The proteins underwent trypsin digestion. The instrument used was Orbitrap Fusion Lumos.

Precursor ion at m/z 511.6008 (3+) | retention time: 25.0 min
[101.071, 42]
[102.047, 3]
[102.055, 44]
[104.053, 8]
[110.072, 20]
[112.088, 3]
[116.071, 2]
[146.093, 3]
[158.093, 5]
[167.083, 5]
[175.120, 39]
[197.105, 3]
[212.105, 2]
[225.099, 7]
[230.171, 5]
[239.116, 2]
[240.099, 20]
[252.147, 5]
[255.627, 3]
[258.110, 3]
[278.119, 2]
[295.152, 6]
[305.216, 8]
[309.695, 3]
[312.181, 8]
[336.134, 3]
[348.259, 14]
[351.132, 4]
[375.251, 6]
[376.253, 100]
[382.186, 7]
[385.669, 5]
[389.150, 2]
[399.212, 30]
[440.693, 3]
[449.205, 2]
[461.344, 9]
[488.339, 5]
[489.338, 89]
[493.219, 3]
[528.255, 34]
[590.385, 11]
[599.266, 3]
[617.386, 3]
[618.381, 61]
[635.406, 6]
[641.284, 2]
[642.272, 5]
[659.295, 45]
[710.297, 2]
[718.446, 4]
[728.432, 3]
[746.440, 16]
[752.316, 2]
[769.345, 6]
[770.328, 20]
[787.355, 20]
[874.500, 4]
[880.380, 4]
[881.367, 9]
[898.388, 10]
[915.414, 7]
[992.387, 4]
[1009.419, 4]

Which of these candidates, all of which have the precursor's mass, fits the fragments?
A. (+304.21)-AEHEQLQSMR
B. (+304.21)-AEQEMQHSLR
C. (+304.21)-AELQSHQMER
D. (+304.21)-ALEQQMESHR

D
In terms of matched b and y ions, the counts are 2 for A, 2 for B, 6 for C and 12 for D.

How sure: very high, 99%
Assignments:
* 175.120 = y1
* 312.181 = y2
* 399.212 = y3
* 528.255 = y4
* 659.295 = y5
* 787.355 = y6
* 915.414 = y7
* 376.253 = b1
* 489.338 = b2
* 618.381 = b3
* 746.440 = b4
* 874.500 = b5
* 158.093 = y1-NH3
* 295.152 = y2-NH3
* 382.186 = y3-NH3
* 255.627 = y4-H2O 2+
* 641.284 = y5-H2O
* 642.272 = y5-NH3
* 769.345 = y6-H2O
* 770.328 = y6-NH3
* 385.669 = y6-NH3 2+
* 898.388 = y7-NH3
* 449.205 = y7-H2O 2+
* 728.432 = b4-H2O
* 348.259 = a1
* 461.344 = a2
* 590.385 = a3
* 718.446 = a4
* 197.105 = internal SH-CO
* 225.099 = internal SH
* 240.099 = internal EQ-H2O
* 258.110 = internal EQ
* 389.150 = internal QME
* 101.071 = immonium Q
* 102.055 = immonium E
* 104.053 = immonium M
* 110.072 = immonium H
* 112.088 = immonium R-NH3
* 305.216 = cleaved tag